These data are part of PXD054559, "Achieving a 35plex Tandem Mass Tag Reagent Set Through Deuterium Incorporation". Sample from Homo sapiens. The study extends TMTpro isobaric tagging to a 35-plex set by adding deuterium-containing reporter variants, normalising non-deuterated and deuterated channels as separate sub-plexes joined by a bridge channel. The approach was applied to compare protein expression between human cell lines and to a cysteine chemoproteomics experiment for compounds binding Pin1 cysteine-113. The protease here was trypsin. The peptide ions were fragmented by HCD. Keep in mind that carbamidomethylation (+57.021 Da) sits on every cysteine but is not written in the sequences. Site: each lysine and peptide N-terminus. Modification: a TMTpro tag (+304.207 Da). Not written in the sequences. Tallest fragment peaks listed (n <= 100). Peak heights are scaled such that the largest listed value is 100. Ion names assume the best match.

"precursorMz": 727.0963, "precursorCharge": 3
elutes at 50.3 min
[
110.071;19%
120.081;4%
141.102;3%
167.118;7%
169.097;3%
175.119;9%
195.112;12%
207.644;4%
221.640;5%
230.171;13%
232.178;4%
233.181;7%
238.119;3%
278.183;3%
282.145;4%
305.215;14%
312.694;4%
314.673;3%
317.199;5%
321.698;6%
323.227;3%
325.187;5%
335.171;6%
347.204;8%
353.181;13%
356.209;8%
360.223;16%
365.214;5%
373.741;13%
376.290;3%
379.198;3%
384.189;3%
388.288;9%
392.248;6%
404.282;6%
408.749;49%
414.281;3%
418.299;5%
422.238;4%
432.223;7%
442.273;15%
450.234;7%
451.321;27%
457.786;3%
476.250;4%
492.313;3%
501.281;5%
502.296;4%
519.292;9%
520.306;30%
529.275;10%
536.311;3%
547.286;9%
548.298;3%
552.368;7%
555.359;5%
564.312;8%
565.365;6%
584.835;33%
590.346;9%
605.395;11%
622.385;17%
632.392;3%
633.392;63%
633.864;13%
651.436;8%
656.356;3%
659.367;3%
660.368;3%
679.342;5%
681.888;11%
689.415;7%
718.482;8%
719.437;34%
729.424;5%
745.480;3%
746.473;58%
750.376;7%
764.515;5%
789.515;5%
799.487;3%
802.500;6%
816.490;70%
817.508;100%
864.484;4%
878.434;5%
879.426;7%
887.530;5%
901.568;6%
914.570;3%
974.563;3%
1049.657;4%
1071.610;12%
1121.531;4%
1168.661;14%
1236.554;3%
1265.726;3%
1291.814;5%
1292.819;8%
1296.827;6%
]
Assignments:
451.321 y1
565.365 y2
622.385 y3
719.437 y4
360.223 y4++
816.490 y5
408.749 y5++
887.530 y6
974.563 y7
1071.610 y8
536.311 y8++
1168.661 y9
584.835 y9++
1265.726 y10
681.888 y11++
392.248 b1
520.306 b2
633.392 b3
746.473 b4
817.508 b5
914.570 b6
502.296 b2-H2O
492.313 a2
605.395 a3
718.482 a4
789.515 a5
141.102 internal AP-CO
167.118 internal PP-CO
169.097 internal AP
195.112 internal PP
282.145 internal PPS
353.181 internal PPSA
379.198 internal PPPS
450.234 internal PPPSA
476.250 internal PPPPS
547.286 internal PPPPSA
305.215 intact tag
Match: SQLLAPPPPSAPPGNK (99%)
Calculated mass: 2178.2658 Da; Precursor error: +0.6 ppm; Intensity explained: 64%; Bonds covered: 15 of 15; From protein: YLP motif-containing protein 1 (YLPM1, P49750); Protein positions: 242-257; Precursor neutral mass: 2178.267 Da; Order not fixed by the main ion series: none